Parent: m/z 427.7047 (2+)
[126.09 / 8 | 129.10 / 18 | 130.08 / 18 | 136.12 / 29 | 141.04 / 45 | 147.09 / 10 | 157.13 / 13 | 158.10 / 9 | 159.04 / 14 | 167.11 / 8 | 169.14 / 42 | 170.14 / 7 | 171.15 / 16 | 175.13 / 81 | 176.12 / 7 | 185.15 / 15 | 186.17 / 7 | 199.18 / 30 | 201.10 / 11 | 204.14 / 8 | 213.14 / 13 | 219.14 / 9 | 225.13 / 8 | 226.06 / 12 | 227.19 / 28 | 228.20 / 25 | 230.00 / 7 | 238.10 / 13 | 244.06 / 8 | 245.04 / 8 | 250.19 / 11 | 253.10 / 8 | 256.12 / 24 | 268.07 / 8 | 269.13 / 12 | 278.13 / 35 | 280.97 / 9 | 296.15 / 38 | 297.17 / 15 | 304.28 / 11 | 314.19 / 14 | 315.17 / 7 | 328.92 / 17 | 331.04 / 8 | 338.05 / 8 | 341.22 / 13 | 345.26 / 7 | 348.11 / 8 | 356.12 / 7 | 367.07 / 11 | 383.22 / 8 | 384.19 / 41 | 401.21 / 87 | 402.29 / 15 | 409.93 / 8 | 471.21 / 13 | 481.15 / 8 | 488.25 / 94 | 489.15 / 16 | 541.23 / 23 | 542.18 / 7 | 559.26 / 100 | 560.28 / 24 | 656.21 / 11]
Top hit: (-17.03)-QSPASPER, near certain, 99%
Formula: C35H55N11O14
Share of listed intensity explained: 55%
Cleavages seen: 6 of 7
Taxon: Mus musculus
Stretches of unproven order: Q1-S2
Fragment assignments:
[126.09 / 8 "?" | 129.10 / 18 "?" | 130.08 / 18 "?" | 136.12 / 29 "?" | 141.04 / 45 "?" | 147.09 / 10 "?" | 157.13 / 13 "y1-H2O" | 158.10 / 9 "?" | 159.04 / 14 "?" | 167.11 / 8 "?" | 169.14 / 42 "?" | 170.14 / 7 "?" | 171.15 / 16 "a2" | 175.13 / 81 "y1" | 176.12 / 7 "?" | 185.15 / 15 "?" | 186.17 / 7 "?" | 199.18 / 30 "b2" | 201.10 / 11 "?" | 204.14 / 8 "?" | 213.14 / 13 "?" | 219.14 / 9 "?" | 225.13 / 8 "?" | 226.06 / 12 "?" | 227.19 / 28 "?" | 228.20 / 25 "?" | 230.00 / 7 "?" | 238.10 / 13 "?" | 244.06 / 8 "?" | 245.04 / 8 "?" | 250.19 / 11 "?" | 253.10 / 8 "?" | 256.12 / 24 "?" | 268.07 / 8 "a3" | 269.13 / 12 "?" | 278.13 / 35 "b3-H2O" | 280.97 / 9 "?" | 296.15 / 38 "b3" | 297.17 / 15 "?" | 304.28 / 11 "y2" | 314.19 / 14 "?" | 315.17 / 7 "?" | 328.92 / 17 "y6(2+)" | 331.04 / 8 "?" | 338.05 / 8 "?" | 341.22 / 13 "?" | 345.26 / 7 "?" | 348.11 / 8 "?" | 356.12 / 7 "?" | 367.07 / 11 "b4" | 383.22 / 8 "y3-H2O" | 384.19 / 41 "y3-NH3" | 401.21 / 87 "y3" | 402.29 / 15 "y3 iso1" | 409.93 / 8 "?" | 471.21 / 13 "y4-NH3" | 481.15 / 8 "?" | 488.25 / 94 "y4" | 489.15 / 16 "y4 iso1" | 541.23 / 23 "y5-H2O" | 542.18 / 7 "?" | 559.26 / 100 "y5" | 560.28 / 24 "y5 iso1" | 656.21 / 11 "y6"]

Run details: The analysed material came from Mus musculus. Instrument for these spectra: Orbitrap Fusion Lumos. The fragment scans are low resolution (about ±0.5 m/z).